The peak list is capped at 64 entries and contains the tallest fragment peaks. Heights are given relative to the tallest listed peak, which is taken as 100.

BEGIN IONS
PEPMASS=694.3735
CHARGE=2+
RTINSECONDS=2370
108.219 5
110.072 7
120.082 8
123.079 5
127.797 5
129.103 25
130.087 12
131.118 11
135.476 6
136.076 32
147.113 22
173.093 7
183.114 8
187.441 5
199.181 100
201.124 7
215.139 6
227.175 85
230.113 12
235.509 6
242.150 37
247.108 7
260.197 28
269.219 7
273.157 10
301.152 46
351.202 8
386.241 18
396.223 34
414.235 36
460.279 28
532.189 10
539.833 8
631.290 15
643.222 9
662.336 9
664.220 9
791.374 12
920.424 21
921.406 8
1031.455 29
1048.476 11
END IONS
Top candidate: ILIQEESDAELK (confident)
Mods: none
Formula: C60H102N14O23
Theoretical neutral mass: 1386.7242 Da
Mass error: +5.9 ppm
Cleavages seen: 8 of 11
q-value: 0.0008
Source protein: Peptide chain release factor 1 (prfA, S6A8L2)
Location: 75-86
Neutral mass: 1386.732 Da
Residues whose order the peaks leave open: S7-D8, A9-E10
Annotated peaks: 147.113 = y1+, 260.197 = y2+, 460.279 = y4+, 662.336 = y6+, 791.374 = y7+, 920.424 = y8+, 1048.476 = y9+, 227.175 = b2+, 129.103 = y1-H2O+, 130.087 = y1-NH3+, 1031.455 = y9-NH3+, 199.181 = a2+, 242.150 = int. IQ

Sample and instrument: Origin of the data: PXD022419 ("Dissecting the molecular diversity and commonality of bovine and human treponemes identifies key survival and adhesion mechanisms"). Sample conditions: organism: Treponema pedis; material: cell pellet. The digest was prepared with trypsin. Mass spectrometer: Q Exactive.